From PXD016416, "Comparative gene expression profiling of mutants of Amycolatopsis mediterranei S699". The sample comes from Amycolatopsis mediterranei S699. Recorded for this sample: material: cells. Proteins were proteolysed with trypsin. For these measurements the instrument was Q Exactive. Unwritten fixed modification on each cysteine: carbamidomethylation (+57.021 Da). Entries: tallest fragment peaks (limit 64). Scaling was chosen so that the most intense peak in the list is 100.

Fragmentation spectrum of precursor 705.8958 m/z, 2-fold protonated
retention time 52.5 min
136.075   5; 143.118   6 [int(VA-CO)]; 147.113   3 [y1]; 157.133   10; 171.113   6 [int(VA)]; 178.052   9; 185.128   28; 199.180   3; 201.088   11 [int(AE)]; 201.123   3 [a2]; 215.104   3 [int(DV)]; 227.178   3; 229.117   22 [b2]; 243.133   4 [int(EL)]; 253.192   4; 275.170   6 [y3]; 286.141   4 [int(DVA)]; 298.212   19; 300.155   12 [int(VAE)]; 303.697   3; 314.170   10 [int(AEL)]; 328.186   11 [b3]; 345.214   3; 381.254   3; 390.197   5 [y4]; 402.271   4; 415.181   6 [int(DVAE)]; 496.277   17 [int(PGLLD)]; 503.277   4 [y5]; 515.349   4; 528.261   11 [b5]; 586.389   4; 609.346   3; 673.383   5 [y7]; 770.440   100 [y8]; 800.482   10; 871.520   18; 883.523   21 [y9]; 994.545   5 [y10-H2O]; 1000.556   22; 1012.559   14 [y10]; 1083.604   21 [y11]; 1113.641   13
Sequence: LDVAELPGLLDGAK 99%
Mods: none | Molecular formula: C63H107N15O21 | Monoisotopic mass: 1409.7766 Da | Precursor error: +0.3 ppm | Bonds covered: 10 of 13 | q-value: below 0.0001 | Protein match: Cobaltochelatase subunit CobN (cobN, A0A9R0P3W8) | Protein positions: 30-43 | Order taken from the database: L1-D2, G8-L9, G12-A13
Likely interfering peptide: IALLEADVALGVVK, 2+, precursor 705.93. Ions: b2 185.128, b3 298.212, y4 402.271, y6 586.389, y8 800.482, y9 871.520, y11 1113.641